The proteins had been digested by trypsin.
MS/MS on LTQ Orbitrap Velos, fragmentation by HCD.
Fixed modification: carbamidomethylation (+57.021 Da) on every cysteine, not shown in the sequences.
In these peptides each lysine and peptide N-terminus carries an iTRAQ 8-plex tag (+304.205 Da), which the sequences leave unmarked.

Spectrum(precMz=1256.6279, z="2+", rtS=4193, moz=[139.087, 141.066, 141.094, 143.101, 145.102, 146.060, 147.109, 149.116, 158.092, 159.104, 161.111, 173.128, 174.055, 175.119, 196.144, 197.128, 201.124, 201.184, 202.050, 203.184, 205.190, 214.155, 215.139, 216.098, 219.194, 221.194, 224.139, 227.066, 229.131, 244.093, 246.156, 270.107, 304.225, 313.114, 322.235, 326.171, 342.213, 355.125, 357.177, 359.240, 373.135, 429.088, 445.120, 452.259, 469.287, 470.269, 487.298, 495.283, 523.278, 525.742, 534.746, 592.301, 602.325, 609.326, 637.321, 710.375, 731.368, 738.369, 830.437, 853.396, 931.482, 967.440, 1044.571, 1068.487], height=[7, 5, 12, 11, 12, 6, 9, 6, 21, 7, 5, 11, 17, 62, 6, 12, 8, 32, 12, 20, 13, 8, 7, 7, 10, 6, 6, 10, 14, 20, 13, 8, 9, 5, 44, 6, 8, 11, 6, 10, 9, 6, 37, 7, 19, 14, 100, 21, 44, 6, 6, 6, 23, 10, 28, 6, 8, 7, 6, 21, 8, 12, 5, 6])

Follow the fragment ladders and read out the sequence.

A neutral mass of 2511.241 Da follows from the precursor at m/z 1256.6279 with charge 2+.

y ions read from the C-terminal end; the starting point is water plus a proton (19.018):
y1 175.119: +156.101 = R
y2 246.156: +71.037 = A
y3 359.240: +113.084 = L/I
y4 487.298: +128.058 = Q
y5 602.325: +115.027 = D
y6 731.368: +129.043 = E
y7 830.437: +99.069 = V
y8 931.482: +101.045 = T
y9 1044.571: +113.089 = L/I
From the final y ion to the full peptide (MH+): 1467.68 = a stretch of undetermined residues

In the b series, reading runs from the N-terminus and begins at a proton (1.007):
b 523.278: +522.271 = a gap that could be A + M(+15.99), or M + S, after taking off the terminal +304.21
b 637.321: +114.043 = N
b 738.369: +101.048 = T
b 853.396: +115.027 = D
b 967.440: +114.044 = N
b 1068.487: +101.047 = T

From b 1068.487, y 1044.571 and the neutral mass: 400.20 = a stretch of undetermined residues

Partial sequence: [522.271 Da]NTDNT[400.20 Da]LTVEDQLAR. Any L could be I.

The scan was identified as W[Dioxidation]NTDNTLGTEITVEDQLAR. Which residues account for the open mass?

[iTRAQ8plex]-W[Dioxidation] weighs 522.275, for the gap of 522.271.
LGTE weighs 400.196, for the gap of 400.20.
Its calculated mass is 2511.240 Da, and the precursor gives 2511.241.

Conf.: 90%
Assigned peaks:
175.119,y1
246.156,y2
359.240,y3
487.298,y4
602.325,y5
731.368,y6
830.437,y7
931.482,y8
1044.571,y9
523.278,b1
637.321,b2
738.369,b3
853.396,b4
967.440,b5
1068.487,b6
158.092,y1-NH3
229.131,y2-NH3
342.213,y3-NH3
469.287,y4-H2O
470.269,y4-NH3
495.283,a1
609.326,a2
710.375,a3
173.128,int. TV-CO
197.128,int. TL-H2O
201.124,int. TV
215.139,int. TL
216.098,int. NT
244.093,int. DQ
355.125,int. EDQ-H2O
357.177,int. DQL
373.135,int. EDQ